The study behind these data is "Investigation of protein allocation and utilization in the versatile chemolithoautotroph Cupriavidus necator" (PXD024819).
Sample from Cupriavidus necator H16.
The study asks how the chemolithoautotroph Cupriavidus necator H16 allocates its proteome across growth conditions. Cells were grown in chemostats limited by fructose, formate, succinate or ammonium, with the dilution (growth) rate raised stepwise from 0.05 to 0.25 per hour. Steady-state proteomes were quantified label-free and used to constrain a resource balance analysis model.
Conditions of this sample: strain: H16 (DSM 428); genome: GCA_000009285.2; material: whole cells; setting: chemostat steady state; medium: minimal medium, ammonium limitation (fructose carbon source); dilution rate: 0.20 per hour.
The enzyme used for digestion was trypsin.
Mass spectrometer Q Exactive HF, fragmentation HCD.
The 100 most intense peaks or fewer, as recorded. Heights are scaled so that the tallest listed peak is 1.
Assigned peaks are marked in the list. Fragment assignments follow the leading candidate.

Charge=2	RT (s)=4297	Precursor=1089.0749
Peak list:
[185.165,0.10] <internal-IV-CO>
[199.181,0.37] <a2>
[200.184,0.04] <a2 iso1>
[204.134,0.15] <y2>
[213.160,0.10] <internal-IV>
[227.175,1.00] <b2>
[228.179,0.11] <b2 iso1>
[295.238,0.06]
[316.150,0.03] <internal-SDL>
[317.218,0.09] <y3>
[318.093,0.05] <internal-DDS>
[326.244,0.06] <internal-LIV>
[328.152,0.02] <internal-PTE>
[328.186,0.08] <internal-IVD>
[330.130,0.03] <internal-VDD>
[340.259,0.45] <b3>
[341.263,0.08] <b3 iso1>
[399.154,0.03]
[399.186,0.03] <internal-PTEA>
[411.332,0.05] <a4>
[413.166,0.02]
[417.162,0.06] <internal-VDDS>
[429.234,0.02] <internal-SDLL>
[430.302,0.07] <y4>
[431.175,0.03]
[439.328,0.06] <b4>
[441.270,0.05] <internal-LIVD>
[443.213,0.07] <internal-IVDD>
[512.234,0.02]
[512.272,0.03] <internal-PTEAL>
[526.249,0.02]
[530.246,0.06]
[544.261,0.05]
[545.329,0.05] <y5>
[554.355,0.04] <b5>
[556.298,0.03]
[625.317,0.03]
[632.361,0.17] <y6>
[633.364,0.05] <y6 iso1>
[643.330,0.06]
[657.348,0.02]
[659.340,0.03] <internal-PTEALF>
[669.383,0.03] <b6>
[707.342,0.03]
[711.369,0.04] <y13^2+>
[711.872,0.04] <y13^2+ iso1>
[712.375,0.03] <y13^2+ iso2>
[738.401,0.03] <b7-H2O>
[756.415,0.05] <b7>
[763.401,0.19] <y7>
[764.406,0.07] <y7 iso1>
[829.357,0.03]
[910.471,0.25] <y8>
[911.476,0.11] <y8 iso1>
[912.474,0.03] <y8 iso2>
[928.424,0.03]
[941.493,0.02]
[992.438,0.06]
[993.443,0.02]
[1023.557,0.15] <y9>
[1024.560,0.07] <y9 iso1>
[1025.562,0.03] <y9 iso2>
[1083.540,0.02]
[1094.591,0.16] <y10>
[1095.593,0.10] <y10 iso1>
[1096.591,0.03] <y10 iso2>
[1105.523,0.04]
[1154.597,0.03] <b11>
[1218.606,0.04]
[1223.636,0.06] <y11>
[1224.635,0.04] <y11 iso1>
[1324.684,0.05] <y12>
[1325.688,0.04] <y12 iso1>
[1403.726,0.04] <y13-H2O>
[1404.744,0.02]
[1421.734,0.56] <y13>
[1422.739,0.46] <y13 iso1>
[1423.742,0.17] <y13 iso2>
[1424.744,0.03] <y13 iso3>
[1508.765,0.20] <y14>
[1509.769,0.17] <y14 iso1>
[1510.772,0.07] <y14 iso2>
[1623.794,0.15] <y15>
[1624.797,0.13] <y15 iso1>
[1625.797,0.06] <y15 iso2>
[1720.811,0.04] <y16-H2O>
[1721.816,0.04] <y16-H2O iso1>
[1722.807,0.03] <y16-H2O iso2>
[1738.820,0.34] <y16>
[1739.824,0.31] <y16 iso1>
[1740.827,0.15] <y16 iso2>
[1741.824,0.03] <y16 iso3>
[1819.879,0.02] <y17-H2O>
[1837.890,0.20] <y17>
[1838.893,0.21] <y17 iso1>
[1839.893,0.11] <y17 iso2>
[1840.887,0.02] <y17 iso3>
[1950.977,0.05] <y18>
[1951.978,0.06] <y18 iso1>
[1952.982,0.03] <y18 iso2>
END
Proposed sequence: ILIVDDSPTEALFMSDLLGK (confidence 99%)
Calculated mass: 2176.1337 Da
Matched intensity: 92%
Backbone bonds with an ion: 17 of 19
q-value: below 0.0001
Species: Cupriavidus necator
Residues the ladder does not order: G19-K20